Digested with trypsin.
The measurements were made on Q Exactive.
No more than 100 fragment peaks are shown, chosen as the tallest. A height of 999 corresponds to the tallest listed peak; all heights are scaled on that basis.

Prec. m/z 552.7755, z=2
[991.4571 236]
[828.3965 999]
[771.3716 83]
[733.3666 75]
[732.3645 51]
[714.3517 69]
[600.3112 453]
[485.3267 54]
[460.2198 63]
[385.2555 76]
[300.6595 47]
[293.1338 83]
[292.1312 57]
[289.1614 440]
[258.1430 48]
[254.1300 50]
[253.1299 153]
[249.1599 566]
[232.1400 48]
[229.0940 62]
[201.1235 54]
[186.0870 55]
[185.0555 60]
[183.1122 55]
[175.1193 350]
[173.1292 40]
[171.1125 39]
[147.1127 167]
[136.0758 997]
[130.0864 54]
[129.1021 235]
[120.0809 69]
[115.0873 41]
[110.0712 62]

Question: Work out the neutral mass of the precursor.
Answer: 1103.536 Da, calculated as (m/z − 1.00728) × 2.

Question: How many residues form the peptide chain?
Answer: Residues: 10.

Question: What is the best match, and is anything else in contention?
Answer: LYGGNPVDNR (confidence 0.99)

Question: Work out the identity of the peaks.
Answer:
- 175.1193: y1+
- 289.1614: y2+
- 600.3112: y5+
- 300.6595: y5++
- 714.3517: y6+
- 771.3716: y7+
- 828.3965: y8+
- 991.4571: y9+
- 249.1599: a2+
- 229.0940: internal GGN
- 136.0758: immonium Y

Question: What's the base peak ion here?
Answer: The signal at m/z 828.3965 corresponds to y8+, namely the last 8 residues (GGNPVDNR), charge 1+.

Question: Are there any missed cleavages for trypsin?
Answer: No.